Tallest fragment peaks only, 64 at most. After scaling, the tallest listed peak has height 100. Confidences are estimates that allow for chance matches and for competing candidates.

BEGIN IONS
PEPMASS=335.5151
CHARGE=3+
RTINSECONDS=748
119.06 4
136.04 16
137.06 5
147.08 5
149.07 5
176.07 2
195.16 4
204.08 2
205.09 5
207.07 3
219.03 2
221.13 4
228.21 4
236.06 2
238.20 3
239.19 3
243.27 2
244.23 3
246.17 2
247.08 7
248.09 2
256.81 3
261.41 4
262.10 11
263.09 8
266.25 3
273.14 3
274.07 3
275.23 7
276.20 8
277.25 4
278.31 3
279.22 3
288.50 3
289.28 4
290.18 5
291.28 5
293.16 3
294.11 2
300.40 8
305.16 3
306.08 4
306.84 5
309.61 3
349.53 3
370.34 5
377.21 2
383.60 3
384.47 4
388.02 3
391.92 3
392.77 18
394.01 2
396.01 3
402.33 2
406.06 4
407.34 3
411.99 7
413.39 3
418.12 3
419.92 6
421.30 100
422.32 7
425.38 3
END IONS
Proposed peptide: YGDGPR(+10.01)PPK(+8.01)
Certainty: 85%
Formula: C32[13C]12H67N7[15N]6O13; Precursor error: +2.9 ppm; Matched intensity: 40%; Backbone bonds with an ion: 2 of 8; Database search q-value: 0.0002; Source protein: ATP-dependent RNA helicase A (DHX9, Q08211); Protein positions: 1155-1163
Peak identities: 136.04 is imm(Y), 221.13 is b2, 262.10 is y7^3, 392.77 is y7^2, 421.30 is y8^2

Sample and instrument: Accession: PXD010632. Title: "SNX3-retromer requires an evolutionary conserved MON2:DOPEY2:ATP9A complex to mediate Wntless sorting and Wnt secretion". The sample originates from Homo sapiens. Proteolysis was carried out with trypsin. Mass spectrometer: LTQ Orbitrap Velos. Fragmentation method: CID. MS2 resolution: low (0.5 m/z tolerance).